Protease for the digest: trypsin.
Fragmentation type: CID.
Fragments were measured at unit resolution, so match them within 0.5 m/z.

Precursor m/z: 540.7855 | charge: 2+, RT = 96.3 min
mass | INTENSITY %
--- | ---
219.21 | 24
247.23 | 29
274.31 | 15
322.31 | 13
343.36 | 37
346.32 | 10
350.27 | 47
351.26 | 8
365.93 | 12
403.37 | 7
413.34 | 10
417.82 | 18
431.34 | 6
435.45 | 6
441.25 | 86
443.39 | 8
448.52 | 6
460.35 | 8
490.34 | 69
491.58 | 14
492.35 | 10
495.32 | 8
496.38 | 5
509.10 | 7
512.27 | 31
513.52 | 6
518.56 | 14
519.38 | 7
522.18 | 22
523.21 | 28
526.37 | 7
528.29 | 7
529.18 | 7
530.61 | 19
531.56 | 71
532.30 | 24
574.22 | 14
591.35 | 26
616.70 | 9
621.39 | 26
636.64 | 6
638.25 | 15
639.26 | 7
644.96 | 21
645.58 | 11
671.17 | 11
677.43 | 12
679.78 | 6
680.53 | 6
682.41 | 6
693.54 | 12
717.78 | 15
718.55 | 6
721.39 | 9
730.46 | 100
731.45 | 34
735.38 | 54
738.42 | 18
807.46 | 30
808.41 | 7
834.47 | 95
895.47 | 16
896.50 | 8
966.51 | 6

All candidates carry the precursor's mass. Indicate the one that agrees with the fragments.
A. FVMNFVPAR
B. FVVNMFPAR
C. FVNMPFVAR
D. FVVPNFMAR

B, which is FVVNMFPAR.

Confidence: confident
Fragment annotation:
219.21	a2
247.23	b2
343.36	y3
346.32	b3
417.82	y7²⁺
443.39	b4-NH3
460.35	b4
490.34	y4
531.56	prec-H2O²⁺
591.35	b5
621.39	y5
721.39	b6-NH3
735.38	y6
738.42	b6
807.46	a7
834.47	y7